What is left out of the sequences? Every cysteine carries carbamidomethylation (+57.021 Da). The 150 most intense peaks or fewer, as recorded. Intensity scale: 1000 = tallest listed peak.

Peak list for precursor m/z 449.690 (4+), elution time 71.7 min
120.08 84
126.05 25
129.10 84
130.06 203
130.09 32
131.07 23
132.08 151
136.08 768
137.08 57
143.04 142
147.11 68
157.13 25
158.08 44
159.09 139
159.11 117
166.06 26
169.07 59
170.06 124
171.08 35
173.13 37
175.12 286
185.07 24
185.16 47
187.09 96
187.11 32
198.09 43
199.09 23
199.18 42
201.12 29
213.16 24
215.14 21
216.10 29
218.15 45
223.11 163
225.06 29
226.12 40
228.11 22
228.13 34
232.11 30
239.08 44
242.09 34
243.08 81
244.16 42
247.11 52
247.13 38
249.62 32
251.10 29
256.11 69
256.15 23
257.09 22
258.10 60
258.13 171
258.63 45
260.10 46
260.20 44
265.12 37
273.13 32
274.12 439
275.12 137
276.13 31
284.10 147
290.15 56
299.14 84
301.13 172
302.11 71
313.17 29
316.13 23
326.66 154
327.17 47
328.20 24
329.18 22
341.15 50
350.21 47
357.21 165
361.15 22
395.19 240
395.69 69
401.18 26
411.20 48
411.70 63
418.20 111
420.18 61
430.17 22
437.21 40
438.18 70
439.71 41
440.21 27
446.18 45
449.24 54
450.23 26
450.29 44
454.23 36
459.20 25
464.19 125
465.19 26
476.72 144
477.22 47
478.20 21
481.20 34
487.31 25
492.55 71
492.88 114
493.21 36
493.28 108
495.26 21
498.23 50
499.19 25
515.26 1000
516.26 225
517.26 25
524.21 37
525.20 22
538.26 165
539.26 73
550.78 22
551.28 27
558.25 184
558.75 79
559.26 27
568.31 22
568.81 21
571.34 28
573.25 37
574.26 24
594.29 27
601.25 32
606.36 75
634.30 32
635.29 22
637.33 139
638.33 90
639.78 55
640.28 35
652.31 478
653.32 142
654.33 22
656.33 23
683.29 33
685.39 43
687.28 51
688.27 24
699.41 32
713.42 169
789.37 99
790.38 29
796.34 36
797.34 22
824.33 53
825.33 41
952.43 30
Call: DWQ(deam)SYYYHHPQDR
Probability: 0.85
Lower-ranked matches: DWQSYYYHHPQDR selected as M+1 (0.10)
The extra dalton could be deamidation or an isotope peak.
Formula: C82H102N22O25; Calculated monoisotopic mass: 1794.7386 Da; Share of listed intensity explained: 55%; Source protein: Heterogeneous nuclear ribonucleoprotein U-like protein 2 (HNRNPUL2, Q1KMD3); Protein positions: 721-733; Taxon: Homo sapiens; Precursor neutral mass: 1794.731 Da
Ion assignments (top candidate): 136.08 (Y immonium), 137.08 (Y immonium 13C), 159.09 (W immonium), 175.12 (y1), 223.11 (internal SY-CO), 226.12 (internal PQ), 247.13 (internal HH-CO), 249.62 (y4-NH3^2), 251.10 (internal SY), 258.13 (y4^2), 258.63 (y4^2 13C), 273.13 (internal YH-CO), 274.12 (a2), 275.12 (internal HH), 276.13 (internal HH 13C), 284.10 (b2-H2O), 290.15 (y2), 301.13 (internal YH), 302.11 (b2), 316.13 (internal WQ(deam)), 326.66 (y5^2), 341.15 (internal PQD), 395.19 (y6^2), 395.69 (y6^2 13C), 401.18 (y3-NH3), 418.20 (y3), 464.19 (internal YYH), 465.19 (internal YYH 13C), 476.72 (y7^2), 477.22 (y7^2 13C), 478.20 (internal HPQD), 498.23 (y4-NH3), 515.26 (y4), 516.26 (y4 13C), 517.26 (y4 13C2), 558.25 (y8^2), 558.75 (y8^2 13C), 601.25 (internal YYHH), 634.30 (y5-H2O), 635.29 (y5-NH3), 639.78 (y9^2), 640.28 (y9^2 13C), 652.31 (y5), 653.32 (y5 13C), 654.33 (y5 13C2), 789.37 (y6), 790.38 (y6 13C), 952.43 (y7)

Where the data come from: The origin of the sample is Homo sapiens. Experimental condition: run type: fraction series; strain: HEK293; material: cells; dose: 250 µg peptide; fraction: 05. Peptides were generated by digestion with trypsin. The data were collected using HCD fragmentation.